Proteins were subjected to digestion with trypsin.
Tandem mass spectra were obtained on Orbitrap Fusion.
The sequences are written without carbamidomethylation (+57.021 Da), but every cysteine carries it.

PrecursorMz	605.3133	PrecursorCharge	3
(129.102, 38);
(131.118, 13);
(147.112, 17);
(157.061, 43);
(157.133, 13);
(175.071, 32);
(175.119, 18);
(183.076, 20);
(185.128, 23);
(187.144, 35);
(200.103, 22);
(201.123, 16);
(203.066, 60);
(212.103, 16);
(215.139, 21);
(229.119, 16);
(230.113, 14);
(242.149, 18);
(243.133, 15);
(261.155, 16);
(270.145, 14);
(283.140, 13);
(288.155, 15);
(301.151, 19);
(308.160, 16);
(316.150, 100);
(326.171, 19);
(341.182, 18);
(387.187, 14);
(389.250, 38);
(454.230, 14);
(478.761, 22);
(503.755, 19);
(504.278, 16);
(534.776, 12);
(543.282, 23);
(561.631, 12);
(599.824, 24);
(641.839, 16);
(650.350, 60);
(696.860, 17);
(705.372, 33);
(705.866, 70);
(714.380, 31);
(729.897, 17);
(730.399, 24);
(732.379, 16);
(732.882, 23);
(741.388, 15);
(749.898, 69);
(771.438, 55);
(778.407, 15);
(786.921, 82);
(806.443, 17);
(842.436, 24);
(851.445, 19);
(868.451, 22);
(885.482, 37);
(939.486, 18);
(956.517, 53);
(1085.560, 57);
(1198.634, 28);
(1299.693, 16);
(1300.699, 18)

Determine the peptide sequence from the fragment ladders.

Precursor: m/z 605.3133; charge: 3+; neutral mass: 1812.918 Da.

y ladder as read from the C-terminus, with water plus a proton (19.018) as the base:
y1 147.112: +128.094 = K
y2 261.155: +114.043 = N
y3 389.250: +128.095 = K
y4 504.278: +115.028 = D
y ion 771.438: +267.160 = an unread stretch
y ion 885.482: +114.044 = N
y ion 956.517: +71.035 = A
y ion 1085.560: +129.043 = E
y ion 1198.634: +113.074 = L/I
y ion 1299.693: +101.059 = T
The whole peptide (MH+) lies 514.23 above the last y ion, matching an unread stretch

b ladder as read from the N-terminus, with a proton (1.007) as the base:
b2 203.066: +202.059 = a mass that would fit A + M, or D + S
b3 316.150: +113.084 = L/I
b4 387.187: +71.037 = A

Joining the ladders at b 387.187 and y 1299.693: 128.05 = Q

Together the steps give <gap 202.059>LAQTLEAN<gap 267.160>DKNK, with each open stretch written as its mass. Leu and Ile weigh the same, so both are written L.

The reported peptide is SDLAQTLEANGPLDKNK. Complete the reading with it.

202.059: SD, 202.059 by calculation
267.160: GPL, 267.158 by calculation
The peptide's calculated mass is 1812.922 Da.

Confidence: 99%
Assignments:
y1 +K 147.11
y2 +N 261.16
y3 +K 389.25
y4 +D 504.28
y7 +GPL 771.44
y8 +N 885.48
y9 +A 956.52
y9²⁺ 478.76
y10 +E 1085.56
y10²⁺ 543.28
y11 +L 1198.63
y11²⁺ 599.82
y12 +T 1299.69
y12²⁺ 650.35
y13²⁺ +Q 714.38
y14²⁺ +A 749.90
y15²⁺ +L 806.44
b2 +SD 203.07
b3 +L 316.15
b4 +A 387.19
y1-H2O 129.10
y8-NH3 868.45
y9-NH3 939.49
y12-NH3²⁺ 641.84
y13-H2O²⁺ 705.37
y13-NH3²⁺ 705.87
y14-NH3²⁺ 741.39
a2 175.07
a3 288.16
internal-LA-CO 157.13
internal-LA 185.13
internal-TL-CO 187.14
internal-AQ 200.10
internal-DL-CO 201.12
internal-QT-H2O 212.10
internal-TL 215.14
internal-DL 229.12
internal-QT 230.11
internal-LE 243.13
internal-AQT-H2O 283.14
internal-AQT 301.15
internal-PLD 326.17
y12 13C 1300.70